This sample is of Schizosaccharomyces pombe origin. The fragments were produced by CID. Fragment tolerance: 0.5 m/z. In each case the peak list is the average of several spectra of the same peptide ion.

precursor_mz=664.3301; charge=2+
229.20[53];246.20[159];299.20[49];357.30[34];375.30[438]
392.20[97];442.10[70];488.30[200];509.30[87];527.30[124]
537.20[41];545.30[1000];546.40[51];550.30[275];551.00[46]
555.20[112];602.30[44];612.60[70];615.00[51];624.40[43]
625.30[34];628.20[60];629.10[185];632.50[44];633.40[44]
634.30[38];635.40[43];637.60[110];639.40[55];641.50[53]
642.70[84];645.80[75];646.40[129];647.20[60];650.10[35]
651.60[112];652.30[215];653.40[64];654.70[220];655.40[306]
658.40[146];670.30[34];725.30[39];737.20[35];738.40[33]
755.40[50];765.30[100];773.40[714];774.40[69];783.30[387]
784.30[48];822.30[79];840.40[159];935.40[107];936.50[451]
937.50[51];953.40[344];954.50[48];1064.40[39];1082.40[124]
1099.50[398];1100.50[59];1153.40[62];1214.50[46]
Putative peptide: LDYYDLGIEAR
Assignment confidence: secure, 99%
Mods: none | Bonds covered: 10 of 10 | From protein: Probable isocitrate dehydrogenase [NADP], mitochondrial (idp1, O14254) | Protein positions: 70-80 | Protein's organism: Schizosaccharomyces pombe
Fragment annotation:
229.20[53] (unassigned);246.20[159] (y2);299.20[49] (unassigned);357.30[34] (unassigned);375.30[438] (y3)
392.20[97] (b3);442.10[70] (unassigned);488.30[200] (y4);509.30[87] (unassigned);527.30[124] (a4 or y5-H2O)
537.20[41] (b4-H2O);545.30[1000] (y5);546.40[51] (y5 iso1);550.30[275] (y9++);551.00[46] (unassigned)
555.20[112] (b4);602.30[44] (unassigned);612.60[70] (unassigned);615.00[51] (unassigned);624.40[43] (unassigned)
625.30[34] (unassigned);628.20[60] (unassigned);629.10[185] (unassigned);632.50[44] (unassigned);633.40[44] (unassigned)
634.30[38] (unassigned);635.40[43] (unassigned);637.60[110] (unassigned);639.40[55] (unassigned);641.50[53] (unassigned)
642.70[84] (unassigned);645.80[75] (unassigned);646.40[129] (unassigned);647.20[60] (unassigned);650.10[35] (unassigned)
651.60[112] (unassigned);652.30[215] (b5-H2O);653.40[64] (b5-H2O iso1);654.70[220] (unassigned);655.40[306] (precursor-H2O++)
658.40[146] (y6);670.30[34] (b5);725.30[39] (unassigned);737.20[35] (unassigned);738.40[33] (unassigned)
755.40[50] (unassigned);765.30[100] (b6-H2O);773.40[714] (y7);774.40[69] (y7 iso1);783.30[387] (b6)
784.30[48] (b6 iso1);822.30[79] (b7-H2O);840.40[159] (b7);935.40[107] (b8-H2O);936.50[451] (y8)
937.50[51] (y8 iso1);953.40[344] (b8);954.50[48] (b8 iso1);1064.40[39] (b9-H2O);1082.40[124] (b9)
1099.50[398] (y9);1100.50[59] (y9 iso1);1153.40[62] (b10);1214.50[46] (y10)